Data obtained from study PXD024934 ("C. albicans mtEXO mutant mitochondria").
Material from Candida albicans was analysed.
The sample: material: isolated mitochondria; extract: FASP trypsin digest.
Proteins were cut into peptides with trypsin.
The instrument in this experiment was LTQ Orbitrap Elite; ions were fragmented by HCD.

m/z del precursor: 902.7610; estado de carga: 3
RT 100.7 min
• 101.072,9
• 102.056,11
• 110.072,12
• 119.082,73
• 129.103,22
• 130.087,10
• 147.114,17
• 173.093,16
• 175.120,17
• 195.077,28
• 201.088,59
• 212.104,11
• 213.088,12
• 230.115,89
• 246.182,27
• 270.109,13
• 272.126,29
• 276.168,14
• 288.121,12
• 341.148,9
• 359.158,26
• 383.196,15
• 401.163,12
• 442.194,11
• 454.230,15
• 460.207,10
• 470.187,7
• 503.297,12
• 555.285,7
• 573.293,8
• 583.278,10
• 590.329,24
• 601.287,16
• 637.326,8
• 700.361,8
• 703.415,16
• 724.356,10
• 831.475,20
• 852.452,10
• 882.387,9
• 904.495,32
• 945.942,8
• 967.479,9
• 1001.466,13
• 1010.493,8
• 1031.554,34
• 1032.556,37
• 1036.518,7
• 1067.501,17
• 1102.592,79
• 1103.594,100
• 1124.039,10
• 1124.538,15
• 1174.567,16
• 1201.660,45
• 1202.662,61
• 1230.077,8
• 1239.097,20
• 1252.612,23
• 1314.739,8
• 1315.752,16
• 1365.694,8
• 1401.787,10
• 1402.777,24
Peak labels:
230.115	b2
246.182	y2
359.158	b3
1252.612	y11
129.103	y1-H2O
1239.097	y21^2
147.114	y1
1067.501	y18^2
1174.567	y20^2
1124.538	y19^2 13C
1001.466	y17-NH3^2
213.088	b2-NH3
110.072	imm(H)
212.104	b2-H2O
102.056	imm(E)
442.194	b4-H2O
852.452	y7
1124.039	y19^2
460.207	b4
130.087	y1-NH3
724.356	y6
341.148	b3-H2O
101.072	imm(Q)
967.479	y8
1365.694	y12
573.293	b5
637.326	y5
1230.077	y21-H2O^2
555.285	b5-H2O
Proposed sequence: TQETLDQC[+57.0215]VEHIGEVDKSFEDVK (prob. 0.99)
Modified residues: carbamidomethylation on C8
Formula: C114H180N30O44S
Mass error: +4.5 ppm
Bond coverage: 12 of 22
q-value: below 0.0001
Protein: Succinate dehydrogenase [ubiquinone] flavoprotein subunit, mitochondrial (SDH12, Q5A1E8)
Protein positions: 522-544
Observed mass: 2705.261 Da
Order not fixed by the main ion series: T1-Q2, D6-H11, G13-V15, F19-D21